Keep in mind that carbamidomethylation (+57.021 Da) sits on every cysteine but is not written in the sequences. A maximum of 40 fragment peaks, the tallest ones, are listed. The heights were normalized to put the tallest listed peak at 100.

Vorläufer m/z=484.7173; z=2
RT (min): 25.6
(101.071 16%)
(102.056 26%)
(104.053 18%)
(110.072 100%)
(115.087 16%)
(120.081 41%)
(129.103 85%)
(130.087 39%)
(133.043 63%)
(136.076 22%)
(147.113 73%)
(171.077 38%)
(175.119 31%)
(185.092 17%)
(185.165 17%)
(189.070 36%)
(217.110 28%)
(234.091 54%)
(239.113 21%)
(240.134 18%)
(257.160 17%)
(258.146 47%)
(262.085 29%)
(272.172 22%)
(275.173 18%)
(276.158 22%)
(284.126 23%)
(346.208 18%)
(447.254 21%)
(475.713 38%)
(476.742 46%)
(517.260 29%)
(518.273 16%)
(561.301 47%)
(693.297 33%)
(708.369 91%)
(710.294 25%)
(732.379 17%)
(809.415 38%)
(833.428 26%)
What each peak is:
| m/z | ion |
|---|---|
| 175.119 | y1 +R |
| 272.172 | y2 +P |
| 693.297 | y6 |
| 101.071 | a1 |
| 475.713 | parent-H2O(2+) |
| 120.081 | imm. F |
| 133.043 | imm. C(cam) |
Top hit: QFSSCSPR (probable)
Modified residues: only the fixed ones
Theoretical neutral mass: 967.4182 Da
Precursor error: +1.9 ppm
Matched intensity: 18%

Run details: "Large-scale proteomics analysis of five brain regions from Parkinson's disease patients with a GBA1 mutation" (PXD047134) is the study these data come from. The analysed material came from Homo sapiens. The digestion used trypsin. Acquired on Q Exactive HF with HCD.